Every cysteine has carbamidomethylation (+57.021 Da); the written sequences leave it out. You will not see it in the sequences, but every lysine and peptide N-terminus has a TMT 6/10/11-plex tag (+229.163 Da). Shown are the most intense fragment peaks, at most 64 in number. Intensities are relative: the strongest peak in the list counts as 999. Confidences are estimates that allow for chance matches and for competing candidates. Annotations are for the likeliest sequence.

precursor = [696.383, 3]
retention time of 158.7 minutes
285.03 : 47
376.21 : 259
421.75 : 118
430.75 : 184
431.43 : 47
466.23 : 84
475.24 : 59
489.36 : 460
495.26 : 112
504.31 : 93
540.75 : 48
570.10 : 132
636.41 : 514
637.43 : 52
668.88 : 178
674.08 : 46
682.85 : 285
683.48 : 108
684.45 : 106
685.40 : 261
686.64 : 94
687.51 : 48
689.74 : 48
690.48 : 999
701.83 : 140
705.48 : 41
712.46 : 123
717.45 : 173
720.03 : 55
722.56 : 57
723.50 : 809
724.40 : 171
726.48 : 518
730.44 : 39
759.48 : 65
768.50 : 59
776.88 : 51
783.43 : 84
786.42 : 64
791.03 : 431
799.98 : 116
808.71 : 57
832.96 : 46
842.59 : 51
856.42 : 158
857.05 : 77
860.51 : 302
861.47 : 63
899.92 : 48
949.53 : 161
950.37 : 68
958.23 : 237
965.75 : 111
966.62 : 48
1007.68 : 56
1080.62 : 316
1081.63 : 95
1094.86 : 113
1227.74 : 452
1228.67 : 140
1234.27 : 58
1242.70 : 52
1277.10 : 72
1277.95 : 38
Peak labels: y1 at 376.21; y2 at 489.36; y3 at 636.41; y4 at 723.50; y5 at 860.51; y5 2+ at 430.75; y6 at 1007.68; y6 2+ at 504.31; y7 2+ at 570.10; y9 2+ at 701.83; y10 2+ at 759.48; b4 at 685.40; b5 at 786.42; b6 at 949.53; b6 2+ at 475.24; b7 at 1080.62; b7 2+ at 540.75; b8 at 1227.74; b9 2+ at 682.85; b10 2+ at 726.48; b11 2+ at 799.98; y4-H2O at 705.48; y5-H2O at 842.59; y6-H2O 2+ at 495.26; b5-H2O at 768.50; b6-H2O 2+ at 466.23; b10-H2O 2+ at 717.45; b11-H2O 2+ at 791.03; b12 2+ or y12-H2O 2+ at 856.42; precursor-H2O 3+ at 690.48; y3 13C at 637.43; y4 13C at 724.40; y5 13C at 861.47; b6 13C at 950.37; b7 13C at 1081.63; b8 13C at 1228.67
Proposed sequence: QVLDTYMFHSFLK 99%
Explained intensity: 78%
Backbone bonds with an ion: 10 of 12
Source protein: DENN domain-containing protein 3 (DENND3, A2RUS2)
Species: Homo sapiens
Neutral mass: 2086.127 Da
Order not fixed by the main ion series: Q1-L3

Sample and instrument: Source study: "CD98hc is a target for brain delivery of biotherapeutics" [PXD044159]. The sample was sourced from Homo sapiens. Proteins were digested with trypsin. Instrument = Orbitrap Fusion; fragmentation = CID. Low-resolution MS/MS; allow 0.5 m/z on fragment masses.